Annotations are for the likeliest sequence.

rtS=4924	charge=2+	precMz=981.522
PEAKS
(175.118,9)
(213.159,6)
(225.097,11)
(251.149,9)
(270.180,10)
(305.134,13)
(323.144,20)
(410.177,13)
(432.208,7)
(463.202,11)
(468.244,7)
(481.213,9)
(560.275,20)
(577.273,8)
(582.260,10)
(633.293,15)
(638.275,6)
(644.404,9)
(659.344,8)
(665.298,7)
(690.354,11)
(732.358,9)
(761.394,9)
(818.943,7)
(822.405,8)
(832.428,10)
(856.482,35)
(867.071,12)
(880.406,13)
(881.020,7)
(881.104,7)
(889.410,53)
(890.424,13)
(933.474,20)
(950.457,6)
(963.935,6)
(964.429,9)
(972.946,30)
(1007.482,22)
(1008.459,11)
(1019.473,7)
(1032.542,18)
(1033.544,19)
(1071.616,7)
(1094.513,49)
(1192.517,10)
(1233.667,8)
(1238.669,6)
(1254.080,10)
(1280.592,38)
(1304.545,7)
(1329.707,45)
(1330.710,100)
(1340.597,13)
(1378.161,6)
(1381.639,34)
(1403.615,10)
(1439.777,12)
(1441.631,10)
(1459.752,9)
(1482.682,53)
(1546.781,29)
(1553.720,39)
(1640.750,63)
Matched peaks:
* 1329.707 = y13
* 933.474 = y9
* 1033.544 = y10 isotope
* 1032.542 = y10
* 690.354 = y6
* 832.428 = y8
* 270.180 = b3
* 761.394 = y7
* 577.273 = y5
* 213.159 = b2
What it could be:
1. VLGFSEPTVVTAALNC(cam)VGK, probability 0.90
PTMs: carbamidomethylation on C16
Elemental formula: C87H144N22O27S
Monoisotopic mass: 1961.0292 Da
Bond coverage: 9 of 18
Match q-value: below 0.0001
Source protein: U4/U6 small nuclear ribonucleoprotein Prp3 (PRPF3, O43395)
Looks chimeric with: NAHSATTWSGQYVGGAEAR, charge 2, m/z 981.96; its peaks: y1 175.118, b3 323.144, b4 410.177, b5 481.213, y6 560.275, b6 582.260, y7 659.344, y8 822.405, y9 950.457, y10 1007.482, y11 1094.513, y12 1280.592, y13 1381.639, b13 1403.615, y14 1482.682, y15 1553.720, y16 1640.750

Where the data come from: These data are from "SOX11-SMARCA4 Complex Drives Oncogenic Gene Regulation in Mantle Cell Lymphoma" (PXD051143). The sample material stems from Homo sapiens. The proteins were cleaved with trypsin. Measured on Orbitrap Fusion Lumos (HCD).